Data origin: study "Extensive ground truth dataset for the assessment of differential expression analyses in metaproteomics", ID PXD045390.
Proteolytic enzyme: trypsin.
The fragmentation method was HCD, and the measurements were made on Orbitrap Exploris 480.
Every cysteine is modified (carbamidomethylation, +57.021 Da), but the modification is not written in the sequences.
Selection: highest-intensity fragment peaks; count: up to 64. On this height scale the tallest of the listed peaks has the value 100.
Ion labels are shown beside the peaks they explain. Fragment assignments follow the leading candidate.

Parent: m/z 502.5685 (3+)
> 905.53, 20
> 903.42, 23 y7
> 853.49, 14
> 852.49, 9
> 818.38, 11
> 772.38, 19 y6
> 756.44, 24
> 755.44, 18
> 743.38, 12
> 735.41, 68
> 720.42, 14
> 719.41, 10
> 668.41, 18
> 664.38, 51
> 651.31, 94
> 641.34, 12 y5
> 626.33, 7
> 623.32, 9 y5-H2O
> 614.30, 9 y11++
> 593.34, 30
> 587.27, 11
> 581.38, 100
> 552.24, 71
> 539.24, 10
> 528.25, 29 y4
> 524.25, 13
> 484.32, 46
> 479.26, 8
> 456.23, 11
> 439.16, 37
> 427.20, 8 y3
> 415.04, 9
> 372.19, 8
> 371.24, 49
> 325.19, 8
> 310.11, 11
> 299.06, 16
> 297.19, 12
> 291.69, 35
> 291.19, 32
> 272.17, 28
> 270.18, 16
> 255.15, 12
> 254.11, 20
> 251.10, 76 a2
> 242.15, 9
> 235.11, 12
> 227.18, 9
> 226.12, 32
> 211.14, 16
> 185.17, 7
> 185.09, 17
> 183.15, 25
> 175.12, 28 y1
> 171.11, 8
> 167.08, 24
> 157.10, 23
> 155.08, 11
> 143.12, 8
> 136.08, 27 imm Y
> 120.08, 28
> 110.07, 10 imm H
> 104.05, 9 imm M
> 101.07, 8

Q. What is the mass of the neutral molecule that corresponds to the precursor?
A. Mass (neutral) 1504.684 Da, computed as (m/z − 1.00728) × 3.

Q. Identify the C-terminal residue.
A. Arginine (R)

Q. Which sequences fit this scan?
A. DYPGAVMMITHDR (very strong, 99%)
Further peaks fit a co-eluting peptide: VGIAAGTIFR, charge 2, m/z 502.80; its peaks: b2 157.10, b3 270.18, y5 593.34, y6 664.38, y7 735.41, y9 905.53